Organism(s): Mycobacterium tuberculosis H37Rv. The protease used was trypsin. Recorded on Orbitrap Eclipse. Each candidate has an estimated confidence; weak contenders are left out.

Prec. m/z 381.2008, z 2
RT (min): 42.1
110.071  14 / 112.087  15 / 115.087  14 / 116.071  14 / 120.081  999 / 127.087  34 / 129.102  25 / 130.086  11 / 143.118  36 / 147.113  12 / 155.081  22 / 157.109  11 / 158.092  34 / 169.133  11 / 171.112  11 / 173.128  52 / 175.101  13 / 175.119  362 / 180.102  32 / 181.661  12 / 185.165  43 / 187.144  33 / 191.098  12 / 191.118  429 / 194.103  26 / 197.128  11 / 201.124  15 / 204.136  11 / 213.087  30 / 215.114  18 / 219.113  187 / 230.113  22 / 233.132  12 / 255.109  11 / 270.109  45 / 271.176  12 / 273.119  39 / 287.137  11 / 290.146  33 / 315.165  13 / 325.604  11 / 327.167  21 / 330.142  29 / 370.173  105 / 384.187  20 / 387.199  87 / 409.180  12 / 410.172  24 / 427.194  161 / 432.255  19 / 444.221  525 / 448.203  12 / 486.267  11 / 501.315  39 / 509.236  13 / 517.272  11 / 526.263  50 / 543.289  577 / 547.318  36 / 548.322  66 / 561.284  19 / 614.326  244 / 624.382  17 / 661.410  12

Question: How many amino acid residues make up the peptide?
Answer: 7 amino acid residues.

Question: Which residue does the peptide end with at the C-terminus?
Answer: Arginine (R).

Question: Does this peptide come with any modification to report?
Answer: None to report.

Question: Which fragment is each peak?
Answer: 175.119 y1+ +R, 290.146 y2+ +D, 387.199 y3+ +P, 444.221 y4+ +G, 543.289 y5+ +V, 614.326 y6+ +A, 219.113 b2+ +FA, 157.109 y1-H2O+, 158.092 y1-NH3+, 273.119 y2-NH3+, 370.173 y3-NH3+, 427.194 y4-NH3+, 526.263 y5-NH3+, 191.118 a2+, 127.087 int. GP-CO, 143.118 int. AV-CO, 155.081 int. GP, 171.112 int. AV, 213.087 int. PD, 270.109 int. GPD, 112.087 immonium R-NH3, 120.081 immonium F

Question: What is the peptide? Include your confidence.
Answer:
* FAVGPDR [0.99]

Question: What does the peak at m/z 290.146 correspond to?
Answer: The signal at m/z 290.146 corresponds to y2+, namely the last 2 residues (DR), charge 1+.

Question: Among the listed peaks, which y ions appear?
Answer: y1, y2, y3, y4, y5 and y6.

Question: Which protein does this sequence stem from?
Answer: Conserved protein (Rv3747, O69714), residues 29 to 35.